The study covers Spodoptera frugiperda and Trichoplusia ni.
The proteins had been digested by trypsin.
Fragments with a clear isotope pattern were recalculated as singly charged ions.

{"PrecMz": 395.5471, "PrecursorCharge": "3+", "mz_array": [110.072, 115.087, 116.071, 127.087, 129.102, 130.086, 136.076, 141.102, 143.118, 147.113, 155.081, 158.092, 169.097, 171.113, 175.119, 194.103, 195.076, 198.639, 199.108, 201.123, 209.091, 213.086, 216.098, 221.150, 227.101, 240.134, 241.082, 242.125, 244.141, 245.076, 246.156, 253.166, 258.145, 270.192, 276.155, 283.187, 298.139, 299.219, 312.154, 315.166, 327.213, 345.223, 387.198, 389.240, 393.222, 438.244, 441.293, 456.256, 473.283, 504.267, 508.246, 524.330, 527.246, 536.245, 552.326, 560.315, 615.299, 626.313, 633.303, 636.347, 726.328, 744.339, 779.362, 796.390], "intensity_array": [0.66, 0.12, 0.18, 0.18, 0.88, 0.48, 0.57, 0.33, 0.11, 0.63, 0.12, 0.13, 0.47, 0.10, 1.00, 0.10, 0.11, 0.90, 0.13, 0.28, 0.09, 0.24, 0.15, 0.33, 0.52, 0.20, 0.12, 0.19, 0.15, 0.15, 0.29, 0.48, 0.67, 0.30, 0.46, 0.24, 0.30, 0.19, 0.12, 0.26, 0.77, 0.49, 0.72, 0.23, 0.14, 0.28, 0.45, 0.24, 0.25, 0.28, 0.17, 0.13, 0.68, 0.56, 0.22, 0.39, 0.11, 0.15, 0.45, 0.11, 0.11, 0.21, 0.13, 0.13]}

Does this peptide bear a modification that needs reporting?
No reportable modification.

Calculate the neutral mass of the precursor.
Neutral mass = 3 × (m/z − 1.00728) = 1183.619 Da.

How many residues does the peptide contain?
It has 10 residues.

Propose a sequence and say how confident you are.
{"LRGPQEDIEK": 0.99}

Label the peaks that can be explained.
b2-NH3^2 (127.09), y1-H2O (129.10), y1-NH3 (130.09), y1 (147.11), b2-NH3 (253.17), y2-H2O (258.15), b2 (270.19), y2 (276.16), a3 (299.22), b3 (327.21), y3 (389.24), y4 (504.27), a5 (524.33), b5 (552.33), y5-H2O (615.30), y5 (633.30), y6-NH3 (744.34), b7-NH3 (779.36), b7 (796.39)

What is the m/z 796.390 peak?
m/z 796.390 is identified as b7, representing the first 7 residues (LRGPQED), charge 1+.

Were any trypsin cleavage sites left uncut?
1; cleavage was missed after R2.

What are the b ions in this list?
b2, b3, b5 and b7.

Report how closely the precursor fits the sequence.
The theoretical value, m/z 395.5472, yields a relative error of -0.2 ppm.